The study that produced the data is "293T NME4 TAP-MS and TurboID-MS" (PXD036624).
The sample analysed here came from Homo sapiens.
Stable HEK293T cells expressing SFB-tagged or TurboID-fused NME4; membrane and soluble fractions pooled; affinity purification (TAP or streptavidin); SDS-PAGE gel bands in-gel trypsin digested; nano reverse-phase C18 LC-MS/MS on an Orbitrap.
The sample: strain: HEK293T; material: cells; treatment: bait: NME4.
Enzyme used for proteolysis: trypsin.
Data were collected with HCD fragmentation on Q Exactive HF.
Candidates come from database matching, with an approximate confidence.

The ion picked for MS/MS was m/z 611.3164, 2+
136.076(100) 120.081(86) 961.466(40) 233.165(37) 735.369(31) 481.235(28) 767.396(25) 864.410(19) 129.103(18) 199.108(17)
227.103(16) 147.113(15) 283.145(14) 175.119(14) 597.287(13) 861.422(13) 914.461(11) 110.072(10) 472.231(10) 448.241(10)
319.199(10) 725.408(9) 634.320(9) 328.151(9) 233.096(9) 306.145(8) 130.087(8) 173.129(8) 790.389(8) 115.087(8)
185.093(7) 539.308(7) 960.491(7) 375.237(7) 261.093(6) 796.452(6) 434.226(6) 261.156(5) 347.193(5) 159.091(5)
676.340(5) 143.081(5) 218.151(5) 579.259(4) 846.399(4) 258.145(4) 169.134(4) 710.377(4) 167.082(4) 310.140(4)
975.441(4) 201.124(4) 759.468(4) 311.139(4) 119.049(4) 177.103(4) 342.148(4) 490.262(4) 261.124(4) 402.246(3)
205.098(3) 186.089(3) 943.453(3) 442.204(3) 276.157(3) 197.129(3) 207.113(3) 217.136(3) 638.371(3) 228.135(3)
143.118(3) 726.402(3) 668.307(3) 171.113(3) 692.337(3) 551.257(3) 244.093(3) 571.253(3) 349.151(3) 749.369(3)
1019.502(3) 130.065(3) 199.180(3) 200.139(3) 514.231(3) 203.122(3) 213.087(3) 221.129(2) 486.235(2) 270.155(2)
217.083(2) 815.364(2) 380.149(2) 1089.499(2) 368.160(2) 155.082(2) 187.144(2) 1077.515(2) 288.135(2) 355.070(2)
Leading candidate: LFPETWTAEK (90%)
Modified residues: none
Share of listed intensity explained: 41%
Protein match: NADH dehydrogenase [ubiquinone] 1 alpha subcomplex assembly factor 4 (NDUFAF4, Q9P032)
Protein positions: 128-137
Observed mass: 1220.618 Da
Order not shown by the fragments: L1-F2
Peak identities: 120.081 [imm F], 961.466 [y8], 233.165 [a2], 735.369 [y6], 481.235 [y8²⁺], 864.410 [y7], 129.103 [y1-H2O], 147.113 [y1], 472.231 [y8-H2O²⁺], 448.241 [y4], 634.320 [y5], 328.151 [int PET], 130.087 [y1-NH3], 347.193 [y3], 159.091 [imm W], 846.399 [y7-H2O], 258.145 [y2-H2O], 310.140 [int PET-H2O], 943.453 [y8-H2O], 276.157 [y2], 514.231 [int PETW]
Probable co-eluting peptide: AAYFGIYDTAK, 2+, precursor 610.30. Ions: 143.081 [b2], 218.151 [y2], 306.145 [b3], 319.199 [y3], 434.226 [y4], 597.287 [y5], 710.377 [y6], 767.396 [y7], 914.461 [y8]